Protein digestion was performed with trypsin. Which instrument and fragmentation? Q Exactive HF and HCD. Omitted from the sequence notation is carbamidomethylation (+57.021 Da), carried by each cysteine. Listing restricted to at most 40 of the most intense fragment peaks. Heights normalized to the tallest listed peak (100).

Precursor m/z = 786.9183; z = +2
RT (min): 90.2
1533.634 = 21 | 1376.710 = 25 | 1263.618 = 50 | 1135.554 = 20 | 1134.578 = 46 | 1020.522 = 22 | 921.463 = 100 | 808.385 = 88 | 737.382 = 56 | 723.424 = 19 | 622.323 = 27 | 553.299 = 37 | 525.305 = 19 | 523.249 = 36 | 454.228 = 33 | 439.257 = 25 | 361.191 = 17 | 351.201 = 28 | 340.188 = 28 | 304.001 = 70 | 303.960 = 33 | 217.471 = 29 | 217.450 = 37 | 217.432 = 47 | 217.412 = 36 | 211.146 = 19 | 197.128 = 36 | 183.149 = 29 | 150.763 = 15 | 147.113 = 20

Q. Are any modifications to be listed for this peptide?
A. No, none.

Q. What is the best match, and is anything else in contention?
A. VPIENVIGEVGDGFK 0.99

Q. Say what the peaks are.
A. 147.113 (y1), 183.149 (internal PI-CO), 197.128 (b2), 211.146 (internal PI), 340.188 (internal PIE), 351.201 (y3), 439.257 (b4), 454.228 (internal PIEN), 523.249 (y5), 525.305 (a5), 553.299 (b5), 622.323 (y6), 737.382 (y14++), 808.385 (y8), 921.463 (y9), 1020.522 (y10), 1134.578 (y11), 1263.618 (y12), 1376.710 (y13)

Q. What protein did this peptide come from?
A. Complex I assembly factor ACAD9, mitochondrial (acad9, Q1ED16), residues 290 to 304.

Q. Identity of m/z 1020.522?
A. The ion at m/z 1020.522 is y10, corresponding to the last 10 residues (VIGEVGDGFK), charge 1+.